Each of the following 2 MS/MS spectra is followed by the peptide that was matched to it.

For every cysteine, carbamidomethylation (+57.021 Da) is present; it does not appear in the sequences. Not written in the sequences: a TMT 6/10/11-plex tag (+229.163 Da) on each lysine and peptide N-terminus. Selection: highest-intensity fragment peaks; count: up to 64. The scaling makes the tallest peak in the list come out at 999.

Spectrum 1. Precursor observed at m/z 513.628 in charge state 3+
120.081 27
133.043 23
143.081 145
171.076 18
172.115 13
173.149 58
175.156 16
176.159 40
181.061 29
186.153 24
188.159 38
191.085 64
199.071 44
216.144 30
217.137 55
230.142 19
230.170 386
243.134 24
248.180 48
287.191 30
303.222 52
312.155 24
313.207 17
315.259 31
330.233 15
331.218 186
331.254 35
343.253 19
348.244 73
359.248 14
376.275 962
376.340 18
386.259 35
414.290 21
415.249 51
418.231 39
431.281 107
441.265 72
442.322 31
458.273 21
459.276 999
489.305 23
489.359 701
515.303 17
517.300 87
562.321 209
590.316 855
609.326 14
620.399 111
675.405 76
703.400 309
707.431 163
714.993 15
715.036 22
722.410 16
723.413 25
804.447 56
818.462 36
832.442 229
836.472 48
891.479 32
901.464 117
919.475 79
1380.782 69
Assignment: TQMLESMIK
Match probability: 0.99
Alternative assignments: none
Explained peaks: [(230.170, "whole tag"), (243.134, "int. LE"), (303.222, "a(1)"), (331.218, "b(1)"), (359.248, "y(1)-NH3"), (376.275, "y(1)"), (431.281, "a(2)"), (441.265, "b(2)-H2O"), (459.276, "b(2)"), (489.359, "y(2)"), (562.321, "a(3)"), (590.316, "b(3)"), (620.399, "y(3)"), (675.405, "a(4)"), (703.400, "b(4)"), (707.431, "y(4)"), (804.447, "a(5)"), (818.462, "y(5)-H2O"), (832.442, "b(5)"), (836.472, "y(5)"), (891.479, "a(6)"), (901.464, "b(6)-H2O"), (919.475, "b(6)")]

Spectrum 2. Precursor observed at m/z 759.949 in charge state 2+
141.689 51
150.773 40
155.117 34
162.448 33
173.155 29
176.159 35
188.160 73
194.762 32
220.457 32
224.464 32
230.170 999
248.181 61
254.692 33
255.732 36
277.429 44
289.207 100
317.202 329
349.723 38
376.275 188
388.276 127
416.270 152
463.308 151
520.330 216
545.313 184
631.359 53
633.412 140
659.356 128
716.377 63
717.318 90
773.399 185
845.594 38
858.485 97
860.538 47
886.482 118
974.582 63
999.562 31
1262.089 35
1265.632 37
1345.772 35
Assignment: SVENGGLLGSK
Match probability: 0.99
Alternative assignments: none
Explained peaks: [(230.170, "whole tag"), (289.207, "a(1)"), (317.202, "b(1)"), (376.275, "y(1)"), (388.276, "a(2)"), (416.270, "b(2)"), (463.308, "y(2)"), (520.330, "y(3)"), (545.313, "b(3)"), (631.359, "a(4)"), (633.412, "y(4)"), (659.356, "b(4)"), (716.377, "b(5)"), (773.399, "b(6)"), (858.485, "a(7)"), (860.538, "y(7)"), (886.482, "b(7)"), (974.582, "y(8)"), (999.562, "b(8)")]

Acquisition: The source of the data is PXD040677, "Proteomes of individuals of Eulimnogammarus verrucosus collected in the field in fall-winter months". Sample species: Eulimnogammarus verrucosus. Experimental condition: material: whole body; setting: lake littoral, field collected. The protease used was trypsin. Acquired on Q Exactive HF. Charge deconvolution was applied to those fragments whose charge was readable.